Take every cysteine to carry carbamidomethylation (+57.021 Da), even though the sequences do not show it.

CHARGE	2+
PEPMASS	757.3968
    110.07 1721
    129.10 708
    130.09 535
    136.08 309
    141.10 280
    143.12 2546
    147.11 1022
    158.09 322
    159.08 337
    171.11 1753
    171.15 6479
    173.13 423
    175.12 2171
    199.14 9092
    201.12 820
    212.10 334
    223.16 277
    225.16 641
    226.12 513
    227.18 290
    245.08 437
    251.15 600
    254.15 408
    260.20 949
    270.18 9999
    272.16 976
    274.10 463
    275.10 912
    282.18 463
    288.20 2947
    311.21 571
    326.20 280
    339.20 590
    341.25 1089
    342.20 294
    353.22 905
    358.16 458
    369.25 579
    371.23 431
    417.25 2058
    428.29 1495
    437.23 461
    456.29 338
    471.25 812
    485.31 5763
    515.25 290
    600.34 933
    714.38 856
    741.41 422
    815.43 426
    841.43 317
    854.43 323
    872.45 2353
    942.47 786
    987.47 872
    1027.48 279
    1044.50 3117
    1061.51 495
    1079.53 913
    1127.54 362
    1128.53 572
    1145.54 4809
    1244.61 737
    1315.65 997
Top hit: VVAVTGDGTNDGPALK
Posterior probability: 0.99
Modifications: none; Formula: C64H108N18O24; Matched intensity: 75%; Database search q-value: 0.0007; Observed mass: 1512.779 Da; Order not fixed by the main ion series: P13-A14
Interpreted peaks:
y1-H2O+: 129.10
y1-NH3+: 130.09
internal VA-CO: 143.12
y1+: 147.11
internal TG: 159.08
internal VA: 171.11
a2+: 171.15
internal VT-CO: 173.13
b2+: 199.14
internal VT: 201.12
internal GPA: 226.12
internal AVT-H2O: 254.15
y2+: 260.20
b3+: 270.18
internal AVT: 272.16
internal TGD: 274.10
internal PAL: 282.18
internal GPAL: 339.20
a4+: 341.25
b4+: 369.25
internal VAVT: 371.23
y4+: 428.29
y5+: 485.31
y6+: 600.34
y7+: 714.38
y8+: 815.43
y9-H2O+: 854.43
y9+: 872.45
y10+: 987.47
y11+: 1044.50
y12-H2O+: 1127.54
y12+: 1145.54
y13+: 1244.61
y14+: 1315.65

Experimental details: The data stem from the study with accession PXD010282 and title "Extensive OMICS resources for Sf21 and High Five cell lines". Organisms in this study: Spodoptera frugiperda and Trichoplusia ni. Sample details: strain: Sf21; material: cells; extract: tryptic peptides, high pH reversed-phase prefractionated; method: MaxQuant Andromeda peak list, HCD FTMS. Digestion enzyme: trypsin. Fragment peaks have been charge-reduced to 1+ wherever their charge could be determined.